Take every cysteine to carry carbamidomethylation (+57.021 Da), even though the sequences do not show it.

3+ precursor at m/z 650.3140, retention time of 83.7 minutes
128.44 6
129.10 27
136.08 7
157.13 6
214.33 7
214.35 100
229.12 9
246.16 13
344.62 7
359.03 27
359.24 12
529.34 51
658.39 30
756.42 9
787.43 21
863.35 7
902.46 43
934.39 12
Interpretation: LKDSCGSDALDEEGLIAR
Certainty: 0.90
Could also be: -
Chemical formula: C79H133N23O32S; Theoretical neutral mass: 1947.9208 Da; Share of listed intensity explained: 50%; Bond coverage: 8 of 17; From protein: Delta-aminolevulinic acid dehydratase (hemB, B9L8M2); Residues: 79-96; Observed mass: 1947.920 Da
Fragment annotation: 229.12 = int(LD); 246.16 = y2; 359.24 = y3; 529.34 = y5; 658.39 = y6; 787.43 = y7; 863.35 = b8; 902.46 = y8; 934.39 = b9

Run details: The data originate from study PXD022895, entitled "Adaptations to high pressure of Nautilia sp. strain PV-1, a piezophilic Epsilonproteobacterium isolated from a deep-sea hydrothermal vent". Species sampled: Nautilia sp. PV-1. The sample: strain: PV-1; material: cells; genome: NZ_CP026530. Protease for the digest: trypsin. Acquisition instrument: Q Exactive HF.